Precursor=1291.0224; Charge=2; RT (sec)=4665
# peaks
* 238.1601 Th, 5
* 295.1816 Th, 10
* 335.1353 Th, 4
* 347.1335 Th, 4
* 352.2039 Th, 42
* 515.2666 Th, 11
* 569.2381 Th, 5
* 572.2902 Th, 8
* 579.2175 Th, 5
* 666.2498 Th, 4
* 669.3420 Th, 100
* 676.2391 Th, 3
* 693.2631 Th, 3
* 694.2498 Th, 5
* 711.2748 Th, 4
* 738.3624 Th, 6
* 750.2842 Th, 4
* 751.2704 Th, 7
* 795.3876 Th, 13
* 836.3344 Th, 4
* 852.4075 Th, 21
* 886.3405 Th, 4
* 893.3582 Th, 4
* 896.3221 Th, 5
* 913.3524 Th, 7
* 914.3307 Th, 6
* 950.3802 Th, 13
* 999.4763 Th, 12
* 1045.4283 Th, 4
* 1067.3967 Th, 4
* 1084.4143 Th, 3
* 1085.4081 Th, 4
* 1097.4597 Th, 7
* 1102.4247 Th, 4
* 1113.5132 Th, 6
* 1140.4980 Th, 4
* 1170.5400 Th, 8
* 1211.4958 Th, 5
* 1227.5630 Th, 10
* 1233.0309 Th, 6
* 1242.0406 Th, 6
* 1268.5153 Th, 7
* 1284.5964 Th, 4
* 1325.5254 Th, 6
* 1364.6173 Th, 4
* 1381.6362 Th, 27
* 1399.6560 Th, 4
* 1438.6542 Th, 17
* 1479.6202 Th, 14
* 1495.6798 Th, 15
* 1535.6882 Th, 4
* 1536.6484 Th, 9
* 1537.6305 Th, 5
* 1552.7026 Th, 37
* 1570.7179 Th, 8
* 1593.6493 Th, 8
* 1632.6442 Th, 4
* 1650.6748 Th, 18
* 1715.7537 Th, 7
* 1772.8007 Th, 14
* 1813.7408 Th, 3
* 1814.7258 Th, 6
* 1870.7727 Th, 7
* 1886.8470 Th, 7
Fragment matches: 238.16 is y2, 295.18 is y3, 335.14 is GYN internal, 352.20 is y4, 515.27 is y5, 572.29 is y6, 579.22 is b6-H2O, 669.34 is y7, 693.26 is b7-H2O, 694.25 is b7-NH3, 711.27 is b7, 738.36 is y8-H3PO4, 750.28 is b8-H2O, 751.27 is b8-NH3, 795.39 is y9-H3PO4, 836.33 is y8, 852.41 is y10-H3PO4, 893.36 is y9, 913.35 is b9-H2O, 914.33 is b9-NH3, 950.38 is y10, 999.48 is y11-H3PO4, 1084.41 is b12-H2O, 1085.41 is b12-NH3, 1097.46 is y11, 1102.42 is b12, 1113.51 is y12-H3PO4, 1170.54 is y13-H3PO4, 1211.50 is y12, 1227.56 is y14-H3PO4, 1242.04 is precursor-H3PO4++, 1268.52 is y13, 1284.60 is y15-H3PO4, 1325.53 is y14, 1381.64 is y16-H3PO4, 1438.65 is y17-H3PO4, 1479.62 is y16, 1495.68 is y18-H3PO4, 1536.65 is y17, 1552.70 is y19-H3PO4, 1593.65 is y18, 1632.64 is y19-H2O, 1650.67 is y19, 1715.75 is y20-H3PO4, 1772.80 is y21-H3PO4, 1813.74 is y20, 1814.73 is b21-H3PO4, 1870.77 is y21, 1886.85 is y22-H3PO4
Best candidate: GFGDGYNGYGGGPGGGNFGGS[Phospho]PGYGGGR[Label:13C(6)] (prob. 99%)
Mods: phosphorylation on S21 and a heavy SILAC label on R28
Formula: C102[13C]6H144N33O40P
Monoisotopic mass: 2580.0187 Da
Precursor error: +4.5 ppm
Intensity explained: 89%
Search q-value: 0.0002
Organism: Homo sapiens
Precursor neutral mass: 2580.030 Da

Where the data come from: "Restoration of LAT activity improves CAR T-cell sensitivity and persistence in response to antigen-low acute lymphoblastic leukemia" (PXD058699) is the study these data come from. Organism: Homo sapiens. The study asks why CD22BBz CAR T-cells respond poorly to antigen-low leukemia, using SILAC phosphoproteomics. CD22BBz CAR Jurkat cells were co-incubated for 15 minutes with NALM6 cells expressing wild-type or low CD22. Heavy and light CAR-Jurkat cells were mixed per replicate, with label-flip in two of four replicates. Sample details: strain: Jurkat (CD22BBz CAR clone) co-incubated with NALM6; material: cells; time: 15 min co-incubation; extract: phosphopeptides (TiO2 and Fe-NTA enrichment); fraction: high pH fraction 6. The proteins had been digested by trypsin. These are HCD spectra acquired on Q Exactive HF-X.